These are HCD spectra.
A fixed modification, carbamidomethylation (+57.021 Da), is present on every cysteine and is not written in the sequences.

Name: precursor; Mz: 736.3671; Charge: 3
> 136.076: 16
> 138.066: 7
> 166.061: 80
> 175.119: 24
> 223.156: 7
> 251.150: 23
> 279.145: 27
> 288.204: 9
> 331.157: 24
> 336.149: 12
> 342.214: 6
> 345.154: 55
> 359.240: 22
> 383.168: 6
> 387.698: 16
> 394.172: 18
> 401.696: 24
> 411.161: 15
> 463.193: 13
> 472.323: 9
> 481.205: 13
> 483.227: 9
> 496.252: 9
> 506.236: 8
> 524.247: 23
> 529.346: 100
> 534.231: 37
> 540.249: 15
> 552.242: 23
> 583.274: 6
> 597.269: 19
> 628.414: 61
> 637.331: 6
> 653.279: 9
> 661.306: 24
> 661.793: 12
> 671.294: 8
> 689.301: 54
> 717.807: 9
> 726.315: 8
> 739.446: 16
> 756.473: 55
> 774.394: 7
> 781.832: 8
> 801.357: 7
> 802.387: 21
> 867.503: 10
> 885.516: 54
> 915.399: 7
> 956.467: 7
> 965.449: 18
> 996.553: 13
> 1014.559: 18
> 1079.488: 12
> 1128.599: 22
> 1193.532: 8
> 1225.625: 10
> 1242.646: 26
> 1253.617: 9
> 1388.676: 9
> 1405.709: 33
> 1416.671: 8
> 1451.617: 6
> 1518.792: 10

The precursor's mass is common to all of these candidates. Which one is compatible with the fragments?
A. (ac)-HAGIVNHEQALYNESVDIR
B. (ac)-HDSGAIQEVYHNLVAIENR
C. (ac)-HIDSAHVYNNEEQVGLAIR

Answer: C ((ac)-HIDSAHVYNNEEQVGLAIR).

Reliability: 0.99
Peak assignments: imm(Y) at 136.076 | y1+ at 175.119 | y2+ at 288.204 | y3-NH3+ at 342.214 | y3+ at 359.240 | b7++ at 401.696 | int DSAH at 411.161 | y4+ at 472.323 | b8++ at 483.227 | y5+ at 529.346 | b9++ at 540.249 | b10++ at 597.269 | y6+ at 628.414 | b11-NH3++ at 653.279 | b11++ at 661.793 | b12-NH3++ at 717.807 | b12++ at 726.315 | y7-NH3+ at 739.446 | y7+ at 756.473 | a7+ at 774.394 | b13-NH3++ at 781.832 | b7+ at 802.387 | y8-H2O+ at 867.503 | y8+ at 885.516 | b8+ at 965.449 | y9-H2O+ at 996.553 | y9+ at 1014.559 | b9+ at 1079.488 | y10+ at 1128.599 | b10+ at 1193.532 | y11-NH3+ at 1225.625 | y11+ at 1242.646 | y12-NH3+ at 1388.676 | y12+ at 1405.709 | b12+ at 1451.617